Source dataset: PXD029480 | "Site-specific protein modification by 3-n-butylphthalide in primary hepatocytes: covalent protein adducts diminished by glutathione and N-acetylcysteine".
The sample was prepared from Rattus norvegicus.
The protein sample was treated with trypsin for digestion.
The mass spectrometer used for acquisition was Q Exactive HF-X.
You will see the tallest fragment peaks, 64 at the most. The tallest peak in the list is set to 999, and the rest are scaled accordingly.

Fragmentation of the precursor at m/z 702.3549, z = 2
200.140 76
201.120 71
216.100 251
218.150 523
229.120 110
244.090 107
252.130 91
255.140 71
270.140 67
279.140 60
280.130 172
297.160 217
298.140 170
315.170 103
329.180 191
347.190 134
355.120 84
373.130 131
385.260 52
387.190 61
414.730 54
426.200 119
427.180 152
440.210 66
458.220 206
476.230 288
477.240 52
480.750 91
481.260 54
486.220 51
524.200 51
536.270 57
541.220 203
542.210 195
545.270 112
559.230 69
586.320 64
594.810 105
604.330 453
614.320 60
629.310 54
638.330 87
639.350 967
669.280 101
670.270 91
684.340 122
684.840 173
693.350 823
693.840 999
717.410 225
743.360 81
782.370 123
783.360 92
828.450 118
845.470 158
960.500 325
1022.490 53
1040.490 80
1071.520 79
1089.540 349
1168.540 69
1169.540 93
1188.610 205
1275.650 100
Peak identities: p-NH3^2+ (693.84), p-H2O^2+ (693.35), y2 (218.15), y5 (604.33), y9 (1089.54), y8 (960.50), y4 (476.23), b2 (216.10), y6 (717.41), b3-H2O (297.16), y4-H2O (458.22), y10 (1188.61), b5-H2O (541.22), b5-NH3 (542.21), y3-H2O (329.18), b3-NH3 (298.14), y7 (845.47), b4-NH3 (427.18), y3 (347.19), b7-H2O (782.37), b4-H2O (426.20), y7-NH3 (828.45), y9^2+ (545.27), int. VE (229.12), y10^2+ (594.81), b3 (315.17), b6-H2O (669.28), y11 (1275.65), b10-NH3 (1169.54), b7-NH3 (783.36), b6-NH3 (670.27), y8^2+ (480.75), y11^2+ (638.33), b9-NH3 (1040.49), y9-H2O (1071.52), y2-H2O (200.14), y2-NH3 (201.12), b10-H2O (1168.54), b5 (559.23), y5-H2O (586.32), int. KEE (387.19), y9-H2O^2+ (536.27), b11^2+ (629.31), y7-NH3^2+ (414.73), int. EDQI (486.22)
Peptide: QSVEDQIKEEAK, 99%
Monoisotopic mass: 1402.6940 Da; Error: +0.9 ppm; From protein: Cytochrome P450 2B3 (Cyp2b3, P13107); Location: 140-151; Organism: Rattus norvegicus; Neutral mass: 1402.695 Da; Residues the ladder does not order: none